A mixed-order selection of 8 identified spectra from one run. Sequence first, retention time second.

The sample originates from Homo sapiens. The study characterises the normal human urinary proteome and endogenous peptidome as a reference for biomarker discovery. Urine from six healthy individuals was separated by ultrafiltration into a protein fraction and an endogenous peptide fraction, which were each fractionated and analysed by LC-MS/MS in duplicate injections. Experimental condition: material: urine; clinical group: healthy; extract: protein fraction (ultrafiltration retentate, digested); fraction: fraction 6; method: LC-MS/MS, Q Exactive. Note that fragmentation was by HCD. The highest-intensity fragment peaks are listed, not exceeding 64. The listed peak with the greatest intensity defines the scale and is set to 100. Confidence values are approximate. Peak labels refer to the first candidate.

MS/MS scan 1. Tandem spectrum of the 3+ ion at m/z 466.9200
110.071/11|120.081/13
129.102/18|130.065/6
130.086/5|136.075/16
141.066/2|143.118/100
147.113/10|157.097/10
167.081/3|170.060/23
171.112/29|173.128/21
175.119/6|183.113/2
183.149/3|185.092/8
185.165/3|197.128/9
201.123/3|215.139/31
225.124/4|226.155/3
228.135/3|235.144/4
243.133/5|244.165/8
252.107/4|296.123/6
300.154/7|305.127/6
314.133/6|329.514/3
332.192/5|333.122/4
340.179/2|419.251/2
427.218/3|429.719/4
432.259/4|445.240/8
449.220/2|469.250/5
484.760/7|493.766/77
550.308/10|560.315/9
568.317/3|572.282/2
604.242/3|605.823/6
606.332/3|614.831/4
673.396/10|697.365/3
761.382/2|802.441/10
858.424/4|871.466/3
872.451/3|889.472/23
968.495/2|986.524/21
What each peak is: 143.118 a2 | 493.766 y8(2+) | 215.139 int LE-CO | 171.112 b2 | 889.472 y7 | 986.524 y8 | 129.102 y1-H2O | 550.308 y9(2+) | 802.441 y6 | 673.396 y5 | 147.113 y1 | 157.097 int PS-CO | 560.315 y4 | 445.240 y7(2+) | 185.092 int PS | 300.154 b3 | 484.760 y8-H2O(2+) | 314.133 int PSE | 605.823 y10-H2O(2+) | 296.123 int PSE-H2O | 243.133 int LE | 130.086 y1-NH3 | 614.831 y10(2+) | 225.124 int LE-H2O | 432.259 y3 | 871.466 y7-H2O | 872.451 y7-NH3 | 167.081 int PS-H2O | 427.218 int ELPS
Top hit: GLELPSEIQREK (0.90)
tR = 27.2 min

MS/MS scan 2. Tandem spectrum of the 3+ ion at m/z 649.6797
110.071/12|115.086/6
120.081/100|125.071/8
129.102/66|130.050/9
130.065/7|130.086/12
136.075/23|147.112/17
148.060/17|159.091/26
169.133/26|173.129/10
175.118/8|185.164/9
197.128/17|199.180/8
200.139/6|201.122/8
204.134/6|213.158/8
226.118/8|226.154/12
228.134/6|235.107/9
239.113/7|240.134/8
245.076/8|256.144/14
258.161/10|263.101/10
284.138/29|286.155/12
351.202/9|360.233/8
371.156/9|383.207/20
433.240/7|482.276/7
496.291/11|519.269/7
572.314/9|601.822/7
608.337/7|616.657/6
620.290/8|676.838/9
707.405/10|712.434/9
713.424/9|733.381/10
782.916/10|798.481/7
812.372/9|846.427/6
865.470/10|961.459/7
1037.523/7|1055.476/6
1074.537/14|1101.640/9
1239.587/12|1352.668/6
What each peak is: 120.081 Imm-F | 129.102 y1-H2O | 284.138 int PW | 169.133 a2 | 159.091 Imm-W | 383.207 b3 | 147.112 y1 | 197.128 b2 | 256.144 int PW-CO | 1239.587 y12 | 130.086 y1-NH3 | 286.155 int WV | 496.291 int PWVI | 707.405 y6 | 733.381 y14(2+) | 173.129 int LS-CO | 782.916 y15(2+) | 865.470 y8 | 258.161 int WV-CO | 351.202 y3 | 185.164 int VI-CO | 676.838 y13(2+) | 201.122 int LS | 213.158 int VI | 620.290 y12(2+) | 482.276 b4 | 608.337 y5 | 519.269 y10(2+) | 433.240 y8(2+) | 1037.523 y10 | 616.657 y17(3+) | 1352.668 y13
Top hit: VPWVILSDGDGTVEKGFK (0.99)
tR = 38.5 min

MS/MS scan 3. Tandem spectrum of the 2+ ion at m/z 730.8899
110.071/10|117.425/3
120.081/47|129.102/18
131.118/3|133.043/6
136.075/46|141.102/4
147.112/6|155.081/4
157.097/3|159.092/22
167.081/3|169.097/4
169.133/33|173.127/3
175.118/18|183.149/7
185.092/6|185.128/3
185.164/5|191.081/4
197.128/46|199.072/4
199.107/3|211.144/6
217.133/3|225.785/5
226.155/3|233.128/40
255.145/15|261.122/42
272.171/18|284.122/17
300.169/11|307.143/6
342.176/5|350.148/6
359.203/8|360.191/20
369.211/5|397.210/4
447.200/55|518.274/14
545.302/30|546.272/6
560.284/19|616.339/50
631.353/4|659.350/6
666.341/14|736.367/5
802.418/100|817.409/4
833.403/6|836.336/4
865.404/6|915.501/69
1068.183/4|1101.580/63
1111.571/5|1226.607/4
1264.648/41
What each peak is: 802.418 y7 | 915.501 y8 | 1101.580 y9 | 447.200 int PYW | 616.339 y6 | 136.075 Imm-Y | 197.128 b2 | 261.122 int PY | 1264.648 y10 | 233.128 int PY-CO | 169.133 a2 | 545.302 y5 | 159.092 Imm-W | 360.191 b3 | 560.284 int PYWL | 272.171 y2 | 175.118 y1 | 255.145 y2-NH3 | 518.274 a4 | 300.169 int WL | 359.203 y3 | 659.350 b5 | 350.148 int YW | 185.092 int SP | 546.272 b4 | 342.176 b3-H2O | 167.081 int SP-H2O | 157.097 int SP-CO
Top hit: VPYWLWASVSPR (0.99)
tR = 44.3 min

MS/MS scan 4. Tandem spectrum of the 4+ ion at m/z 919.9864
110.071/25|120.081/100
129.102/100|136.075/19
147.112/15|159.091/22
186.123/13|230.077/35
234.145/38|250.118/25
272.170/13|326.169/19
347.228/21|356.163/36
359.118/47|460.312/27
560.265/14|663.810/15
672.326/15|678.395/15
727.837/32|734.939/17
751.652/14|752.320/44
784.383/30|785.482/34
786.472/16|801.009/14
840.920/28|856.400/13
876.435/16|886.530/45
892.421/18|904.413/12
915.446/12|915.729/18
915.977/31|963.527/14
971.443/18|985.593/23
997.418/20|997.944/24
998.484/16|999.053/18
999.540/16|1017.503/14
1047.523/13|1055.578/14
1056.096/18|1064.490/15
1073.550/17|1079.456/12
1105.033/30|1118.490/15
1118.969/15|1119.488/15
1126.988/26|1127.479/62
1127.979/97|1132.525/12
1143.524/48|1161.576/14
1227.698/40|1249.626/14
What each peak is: 129.102 y1-H2O | 886.530 y8 | 1227.698 y11 | 234.145 y2 | 785.482 y7 | 727.837 b14(2+) | 915.977 prec-NH3(4+) iso1 | 784.383 b15(2+) | 1105.033 b22(2+) | 840.920 b16(2+) | 460.312 y4 | 110.071 Imm-H | 985.593 y9 | 347.228 y3 | 326.169 int PLD | 915.729 prec-NH3(4+) | 999.053 y19(2+) | 734.939 y13(2+) | 876.435 b17(2+) | 663.810 b13(2+) | 147.112 y1 | 678.395 y12(2+) | 1055.578 y20(2+) | 1161.576 b23(2+) | 560.265 b6 | 963.527 y18(2+) | 1017.503 b10 | 1047.523 b21(2+) | 904.413 b9 | 1132.525 b11
Top hit: ASDGKTC(+57.02)LALDGHQLLAGGEVDLKNQVTPLDILSK (0.99)
tR = 42.1 min

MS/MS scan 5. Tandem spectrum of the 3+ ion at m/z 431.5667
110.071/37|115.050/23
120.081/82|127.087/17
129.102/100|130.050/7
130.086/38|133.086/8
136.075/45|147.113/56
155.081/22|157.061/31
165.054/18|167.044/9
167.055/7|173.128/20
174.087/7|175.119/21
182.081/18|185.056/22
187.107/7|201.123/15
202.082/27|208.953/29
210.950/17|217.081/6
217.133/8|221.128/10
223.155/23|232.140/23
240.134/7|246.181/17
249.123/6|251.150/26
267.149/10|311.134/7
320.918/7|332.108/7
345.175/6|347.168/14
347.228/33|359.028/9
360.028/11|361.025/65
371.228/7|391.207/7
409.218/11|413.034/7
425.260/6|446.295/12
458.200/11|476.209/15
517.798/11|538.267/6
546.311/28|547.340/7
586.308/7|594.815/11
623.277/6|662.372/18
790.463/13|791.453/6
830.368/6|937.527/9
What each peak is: 129.102 y1-H2O | 120.081 Imm-F | 147.113 y1 | 130.086 y1-NH3 | 347.228 y3 | 546.311 y10(2+) | 202.082 b2 | 185.056 b2-NH3 | 662.372 y6 | 246.181 y2 | 790.463 y7 | 446.295 y4 | 594.815 y11-NH3(2+) | 517.798 y9(2+) | 937.527 y8 | 547.340 y5 | 174.087 a2 | 830.368 b8-NH3 | 345.175 int KDT
Top hit: SNGPFKDTVTVK (0.99)
tR = 22.0 min

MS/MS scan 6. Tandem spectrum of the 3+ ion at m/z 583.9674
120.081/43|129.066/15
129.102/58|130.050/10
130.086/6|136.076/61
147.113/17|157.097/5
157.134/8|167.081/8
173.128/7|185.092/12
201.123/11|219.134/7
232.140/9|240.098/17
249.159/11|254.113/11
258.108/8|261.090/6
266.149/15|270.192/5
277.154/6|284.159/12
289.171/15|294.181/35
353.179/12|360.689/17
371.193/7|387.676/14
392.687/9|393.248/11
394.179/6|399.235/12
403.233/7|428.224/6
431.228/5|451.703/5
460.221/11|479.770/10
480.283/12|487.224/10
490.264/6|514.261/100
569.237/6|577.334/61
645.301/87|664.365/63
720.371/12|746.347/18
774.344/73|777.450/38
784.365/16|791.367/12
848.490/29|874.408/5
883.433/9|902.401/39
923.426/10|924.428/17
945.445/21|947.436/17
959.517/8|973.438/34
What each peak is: 514.261 b4 | 645.301 b5 | 774.344 b6 | 664.365 y6 | 577.334 y5 | 129.102 y1-H2O | 120.081 Imm-F | 902.401 b7 | 777.450 y7 | 294.181 y2 | 973.438 b8 | 848.490 y8 | 945.445 a8 | 746.347 a6 | 147.113 y1 | 240.098 int EQ-H2O | 289.171 y5(2+) | 266.149 int PSV-H2O | 387.676 b6(2+) | 284.159 int PSV | 399.235 b3 | 480.283 y4 | 185.092 int SP | 201.123 int LS | 393.248 y3 | 487.224 b8(2+) | 479.770 y9-H2O(2+) | 959.517 y9-NH3 | 167.081 int SP-H2O | 258.108 int EQ | 371.193 int SPSV | 173.128 int LS-CO | 130.086 y1-NH3 | 261.090 int ME | 277.154 y2-NH3 | 874.408 a7 | 431.228 int PSVF | 451.703 b7(2+) | 270.192 b2 | 157.097 int SP-CO
Top hit: RLEDMEQALSPSVFK (0.99)
tR = 35.5 min

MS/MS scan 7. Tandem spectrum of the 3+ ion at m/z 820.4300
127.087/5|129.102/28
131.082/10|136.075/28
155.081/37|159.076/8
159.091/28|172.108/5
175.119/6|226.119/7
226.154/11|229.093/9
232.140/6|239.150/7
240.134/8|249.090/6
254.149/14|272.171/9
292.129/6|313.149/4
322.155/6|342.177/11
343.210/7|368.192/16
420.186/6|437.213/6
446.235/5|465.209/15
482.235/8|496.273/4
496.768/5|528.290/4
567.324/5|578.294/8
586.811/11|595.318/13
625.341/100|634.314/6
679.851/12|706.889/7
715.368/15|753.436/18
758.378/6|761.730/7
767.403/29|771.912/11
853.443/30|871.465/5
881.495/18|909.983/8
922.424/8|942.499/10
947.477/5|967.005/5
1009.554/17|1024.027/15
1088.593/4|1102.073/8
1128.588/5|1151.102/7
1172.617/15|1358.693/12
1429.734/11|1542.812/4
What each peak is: 625.341 y6 | 155.081 int PG | 159.091 Imm-W | 136.075 Imm-Y | 881.495 y8 | 753.436 y7 | 1009.554 y9 | 715.368 y12(2+) | 1172.617 y10 | 679.851 y11(2+) | 1358.693 y11 | 1429.734 y12 | 226.154 int KP | 771.912 y13(2+) | 586.811 y10(2+) | 131.082 int AS-CO | 272.171 y2 | 578.294 y10-NH3(2+) | 159.076 int AS | 343.210 y3 | 420.186 int YQQ | 175.119 y1 | 292.129 int YQ | 172.108 y3(2+) | 127.087 int PG-CO | 496.768 y9-NH3(2+) | 1542.812 y13 | 528.290 y5
Top hit: RASQSVSSNLAWYQQKPGQAPR (0.90)
tR = 35.5 min

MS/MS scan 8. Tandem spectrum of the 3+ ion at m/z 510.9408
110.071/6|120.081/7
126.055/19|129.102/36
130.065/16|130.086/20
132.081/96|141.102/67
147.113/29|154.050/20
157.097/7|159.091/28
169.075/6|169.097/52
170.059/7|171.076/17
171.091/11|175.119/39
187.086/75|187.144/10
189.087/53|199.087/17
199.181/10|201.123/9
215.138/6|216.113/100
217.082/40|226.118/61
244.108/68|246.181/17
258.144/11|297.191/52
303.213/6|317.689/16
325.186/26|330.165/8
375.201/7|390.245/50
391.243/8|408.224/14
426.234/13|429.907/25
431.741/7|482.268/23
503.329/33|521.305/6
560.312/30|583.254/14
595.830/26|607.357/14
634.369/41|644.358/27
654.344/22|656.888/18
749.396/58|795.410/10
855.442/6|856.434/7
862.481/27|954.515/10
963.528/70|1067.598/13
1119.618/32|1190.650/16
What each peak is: 216.113 a2 | 963.528 y8 | 244.108 b2 | 141.102 int PA-CO | 226.118 int PAG | 749.396 y6 | 169.097 int PA | 390.245 y3 | 634.369 y5 | 175.119 y1 | 129.102 int GV-CO | 503.329 y4 | 1119.618 y10 | 560.312 y10(2+) | 159.091 Imm-W | 644.358 y12(2+) | 862.481 y7 | 595.830 y11(2+) | 325.186 int PAGV | 429.907 y12(3+) | 482.268 y8(2+) | 1190.650 y11 | 317.689 y5(2+) | 426.234 int PAGVT | 258.144 int GVT | 187.144 int TL-CO | 201.123 int VT | 330.165 int TLD | 375.201 y6(2+) | 431.741 y7(2+) | 157.097 int GV | 303.213 y2 | 215.138 int TL
Top hit: GWPAGVTLDMISKR (0.99)
tR = 36.7 min